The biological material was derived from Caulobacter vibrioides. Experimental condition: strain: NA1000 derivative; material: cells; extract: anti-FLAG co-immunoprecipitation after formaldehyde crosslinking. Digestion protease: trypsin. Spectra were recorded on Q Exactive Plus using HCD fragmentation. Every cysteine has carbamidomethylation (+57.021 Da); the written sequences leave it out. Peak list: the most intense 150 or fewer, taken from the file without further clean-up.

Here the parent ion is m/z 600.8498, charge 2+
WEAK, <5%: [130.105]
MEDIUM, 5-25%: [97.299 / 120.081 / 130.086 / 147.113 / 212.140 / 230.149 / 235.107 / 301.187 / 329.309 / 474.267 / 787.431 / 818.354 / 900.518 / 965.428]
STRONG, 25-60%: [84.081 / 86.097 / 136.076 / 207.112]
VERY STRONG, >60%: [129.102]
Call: TKAIIEAAAANK
Certainty: fairly high, 90%
Alternatives: -
Formula: C52H93N15O17; Theoretical neutral mass: 1199.6874 Da; Precursor error: -1.9 ppm; Bonds covered: 5 of 11; From protein: Zinc metalloprotease (CCNA_03619, A0A0H3CCN8); Protein positions: 115-126; Organism: Caulobacter vibrioides; Observed mass: 1199.685 Da
Peaks accounted for: 147.113 = y1 | 474.267 = y5 | 787.431 = y8 | 900.518 = y9 | 230.149 = b2 | 301.187 = b3 | 129.102 = y1-H2O | 130.086 = y1-NH3 | 212.140 = b2-H2O | 84.081 = imm. K-NH3 | 86.097 = imm. L/I | 130.105 = y1-H2O 13C